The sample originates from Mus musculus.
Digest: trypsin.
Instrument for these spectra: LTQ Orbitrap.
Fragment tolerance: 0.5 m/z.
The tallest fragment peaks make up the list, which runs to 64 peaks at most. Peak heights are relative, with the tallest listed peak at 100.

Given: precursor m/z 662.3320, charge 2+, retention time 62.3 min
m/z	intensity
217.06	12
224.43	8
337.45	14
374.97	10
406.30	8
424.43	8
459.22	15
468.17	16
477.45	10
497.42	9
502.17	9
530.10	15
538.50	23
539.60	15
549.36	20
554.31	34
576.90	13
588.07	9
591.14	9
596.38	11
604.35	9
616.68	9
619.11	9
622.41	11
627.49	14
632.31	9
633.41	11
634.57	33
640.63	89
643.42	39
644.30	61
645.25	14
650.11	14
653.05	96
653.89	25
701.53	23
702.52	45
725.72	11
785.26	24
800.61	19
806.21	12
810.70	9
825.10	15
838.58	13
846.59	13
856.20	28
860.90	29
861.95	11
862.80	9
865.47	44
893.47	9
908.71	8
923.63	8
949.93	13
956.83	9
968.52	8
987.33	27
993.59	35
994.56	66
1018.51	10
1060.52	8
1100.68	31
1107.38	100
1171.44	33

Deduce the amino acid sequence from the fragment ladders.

A neutral mass of 1322.649 Da follows from the precursor at m/z 662.3320 with charge 2+.

Starting from water plus a proton (19.018), the y series reads from the C-terminus:
y ion 468.17: +449.15 = a gap of unknown composition
y ion 702.52: +234.35 = possibly A + Y, or F + S, or H + P, or M(+15.99) + S
y ion 865.47: +162.95 = Y
y ion 994.56: +129.09 = E
y ion 1107.38: +112.82 = L/I
Last y ion to whole peptide (MH+): 216.28 = possibly D + T, or E + S

b-ion series, N-terminus onward, starting at 1.007 (a proton):
b2 217.06: +216.05 = possibly D + T, or E + S
b4 459.22: +242.16 = possibly E + L/I, or K/Q + N
b6 785.26: +326.04 = possibly Y + Y
b7 856.20: +70.94 = A
b8 987.33: +131.13 = M
b9 1100.68: +113.35 = L/I
b10 1171.44: +70.76 = A
From: last b ion; to: whole peptide (MH+ - H2O); difference: 134.21 = a gap of unknown composition

Across the two ladders, b 785.26 to the complement of y 702.52: 163.12 = Y

These singly charged ions give only part of the sequence: <216.05>LEYYAMLA<134.21>. Each L may be isoleucine.

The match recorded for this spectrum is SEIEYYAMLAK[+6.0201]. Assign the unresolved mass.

SE weighs 216.075, for the gap of 216.05.
K[+6.0201] weighs 134.115, for the gap of 134.21.
Whole peptide: calculated 1322.652 Da, measured 1322.649.

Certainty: 99%
Matched peaks:
m/z 468.17: y_4
m/z 702.52: y_6 +YA
m/z 865.47: y_7 +Y
m/z 994.56: y_8 +E
m/z 1107.38: y_9 +I
m/z 554.31: y_9++
m/z 217.06: b_2 +SE
m/z 459.22: b_4 +IE
m/z 785.26: b_6 +YY
m/z 856.20: b_7 +A
m/z 987.33: b_8 +M
m/z 1100.68: b_9 +L
m/z 1171.44: b_10 +A
m/z 653.05: parent-H2O++